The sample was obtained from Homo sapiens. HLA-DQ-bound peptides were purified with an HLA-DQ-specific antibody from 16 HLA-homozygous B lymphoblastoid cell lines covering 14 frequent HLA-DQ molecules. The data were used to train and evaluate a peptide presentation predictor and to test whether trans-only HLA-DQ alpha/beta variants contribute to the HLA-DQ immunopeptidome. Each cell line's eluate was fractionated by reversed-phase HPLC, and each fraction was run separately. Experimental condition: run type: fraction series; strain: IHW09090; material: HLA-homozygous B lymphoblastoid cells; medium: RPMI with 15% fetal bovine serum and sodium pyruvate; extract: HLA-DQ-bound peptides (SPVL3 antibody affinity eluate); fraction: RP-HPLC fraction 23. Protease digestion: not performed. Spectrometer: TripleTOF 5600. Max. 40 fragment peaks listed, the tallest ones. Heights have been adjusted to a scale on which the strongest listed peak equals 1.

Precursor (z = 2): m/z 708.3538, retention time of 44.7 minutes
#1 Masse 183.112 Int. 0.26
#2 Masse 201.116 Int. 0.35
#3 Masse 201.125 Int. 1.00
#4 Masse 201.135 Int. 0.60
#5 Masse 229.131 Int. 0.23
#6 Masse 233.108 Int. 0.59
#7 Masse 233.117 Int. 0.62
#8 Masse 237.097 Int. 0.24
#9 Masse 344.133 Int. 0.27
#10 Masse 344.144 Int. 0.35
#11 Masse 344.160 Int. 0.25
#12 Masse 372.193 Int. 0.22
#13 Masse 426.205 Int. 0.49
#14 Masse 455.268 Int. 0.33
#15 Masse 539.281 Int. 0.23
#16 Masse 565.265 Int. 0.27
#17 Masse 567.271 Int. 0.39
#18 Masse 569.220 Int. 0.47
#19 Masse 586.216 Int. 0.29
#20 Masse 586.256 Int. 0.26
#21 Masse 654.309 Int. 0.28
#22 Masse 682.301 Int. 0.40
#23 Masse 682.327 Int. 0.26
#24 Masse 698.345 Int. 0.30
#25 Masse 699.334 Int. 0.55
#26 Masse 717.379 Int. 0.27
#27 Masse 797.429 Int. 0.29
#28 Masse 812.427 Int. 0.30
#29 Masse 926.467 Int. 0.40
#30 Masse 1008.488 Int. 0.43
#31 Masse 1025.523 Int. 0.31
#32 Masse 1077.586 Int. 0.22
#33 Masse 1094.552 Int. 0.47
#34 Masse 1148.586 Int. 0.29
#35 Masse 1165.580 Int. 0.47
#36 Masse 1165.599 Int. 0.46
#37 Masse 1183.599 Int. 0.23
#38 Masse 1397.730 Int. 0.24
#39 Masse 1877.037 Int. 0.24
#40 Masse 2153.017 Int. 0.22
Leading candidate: DIDANGILNVSAVD
ID confidence: near certain
PTMs: none; Molecular formula: C59H98N16O24; Calculated mass: 1414.6940 Da; Error: -0.7 ppm; Bond coverage: 7 of 13; Observed mass: 1414.693 Da; Residues the ladder does not order: D1-D3, A4-G6, S11-A12, V13-D14
Fragment matches: 233.117 y2+, 717.379 y7+, 344.144 b3+, 586.256 b6+, 699.334 b7+, 812.427 b8+, 926.467 b9+, 1025.523 b10+, 1183.599 b12+, 569.220 b6-NH3+, 682.301 b7-NH3+, 1008.488 b10-NH3+, 1094.552 b11-H2O+, 1165.580 b12-H2O+, 201.125 a2+